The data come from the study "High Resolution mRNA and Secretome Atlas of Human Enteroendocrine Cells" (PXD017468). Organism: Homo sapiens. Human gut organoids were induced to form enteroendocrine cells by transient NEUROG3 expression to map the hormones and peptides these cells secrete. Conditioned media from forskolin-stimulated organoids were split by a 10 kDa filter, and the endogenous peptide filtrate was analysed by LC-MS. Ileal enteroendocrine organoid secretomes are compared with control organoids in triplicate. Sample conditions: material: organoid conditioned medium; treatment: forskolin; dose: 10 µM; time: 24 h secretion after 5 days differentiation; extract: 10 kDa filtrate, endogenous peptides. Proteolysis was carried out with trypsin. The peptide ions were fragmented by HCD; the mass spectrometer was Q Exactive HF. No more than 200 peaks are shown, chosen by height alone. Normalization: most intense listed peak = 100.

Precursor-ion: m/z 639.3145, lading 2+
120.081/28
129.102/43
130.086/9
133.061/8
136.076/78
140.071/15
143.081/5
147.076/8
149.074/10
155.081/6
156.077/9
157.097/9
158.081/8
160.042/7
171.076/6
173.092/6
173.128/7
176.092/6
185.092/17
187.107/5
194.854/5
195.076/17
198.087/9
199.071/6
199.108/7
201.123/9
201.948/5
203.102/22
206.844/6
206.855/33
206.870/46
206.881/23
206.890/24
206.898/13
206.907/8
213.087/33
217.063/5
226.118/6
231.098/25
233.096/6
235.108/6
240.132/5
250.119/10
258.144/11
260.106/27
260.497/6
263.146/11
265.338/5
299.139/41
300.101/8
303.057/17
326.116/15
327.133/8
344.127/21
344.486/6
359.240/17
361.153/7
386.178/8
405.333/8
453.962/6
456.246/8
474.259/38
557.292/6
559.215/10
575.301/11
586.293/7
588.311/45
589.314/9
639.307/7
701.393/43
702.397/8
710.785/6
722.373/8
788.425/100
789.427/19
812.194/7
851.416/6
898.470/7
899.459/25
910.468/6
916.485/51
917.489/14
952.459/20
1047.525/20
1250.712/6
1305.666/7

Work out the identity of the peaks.
y3 +RLA: 359.240
y5 +ND: 588.311
y6 +L: 701.393
y7 +S: 788.425
y8 +Q: 916.485
y9 +M: 1047.525
b2 +ET: 231.098
y8-H2O: 898.470
y8-NH3: 899.459
b2-H2O: 213.087
b3-H2O: 344.127
b5-H2O: 559.215
a2: 203.102
parent++: 639.307
internal TMQ: 361.153
internal NDR: 386.178
y5 iso1: 589.314
y6 iso1: 702.397
y7 iso1: 789.427
y8 iso1: 917.489

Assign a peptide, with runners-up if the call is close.
ETMQSLNDRLA
Match probability: 99%

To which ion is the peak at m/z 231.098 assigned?
At m/z 231.098 the ion is b2, which denotes the first 2 residues (ET), charge 1+.

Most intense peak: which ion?
The annotation at m/z 788.425 is y7, which stands for the last 7 residues (SLNDRLA), charge 1+.

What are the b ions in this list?
b2.